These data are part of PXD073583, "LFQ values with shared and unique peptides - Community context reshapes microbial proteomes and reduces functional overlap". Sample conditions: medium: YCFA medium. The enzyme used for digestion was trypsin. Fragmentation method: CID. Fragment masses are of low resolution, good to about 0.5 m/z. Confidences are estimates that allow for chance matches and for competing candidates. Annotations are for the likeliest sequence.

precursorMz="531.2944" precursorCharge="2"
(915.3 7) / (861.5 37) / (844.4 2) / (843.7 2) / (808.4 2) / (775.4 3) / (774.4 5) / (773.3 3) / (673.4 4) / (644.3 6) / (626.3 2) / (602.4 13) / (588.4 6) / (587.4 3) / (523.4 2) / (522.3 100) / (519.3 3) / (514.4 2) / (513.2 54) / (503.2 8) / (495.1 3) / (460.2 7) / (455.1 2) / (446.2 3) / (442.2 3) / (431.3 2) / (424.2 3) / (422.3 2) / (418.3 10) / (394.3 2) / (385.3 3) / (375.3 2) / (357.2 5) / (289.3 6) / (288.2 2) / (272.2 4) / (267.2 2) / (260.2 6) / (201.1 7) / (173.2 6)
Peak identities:
289.3: y3+
418.3: y4+
602.4: y6+
673.4: y7+
774.4: y8+
861.5: y9+
431.3: y9++
288.2: b3+
460.2: b5+
644.3: b7+
773.3: b8+
915.3: b10+
272.2: y3-NH3+
442.2: b5-H2O+
513.2: b6-H2O+
626.3: b7-H2O+
173.2: a2+
260.2: a3+
503.2: a6+
522.3: precursor-H2O++
775.4: y8+ 13C
Putative IDs: {"SLSTAALEAAK": 0.99}
PTMs: none | Monoisotopic mass: 1060.5764 Da | Precursor error: -2.1 ppm | Cleavages seen: 7 of 10 | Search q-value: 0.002 | Protein's organism: Butyrivibrio fibrisolvens | Neutral mass: 1060.574 Da | Peptide ends: one end was not made by the enzyme | Order not fixed by the main ion series: S1-L2, A6-L7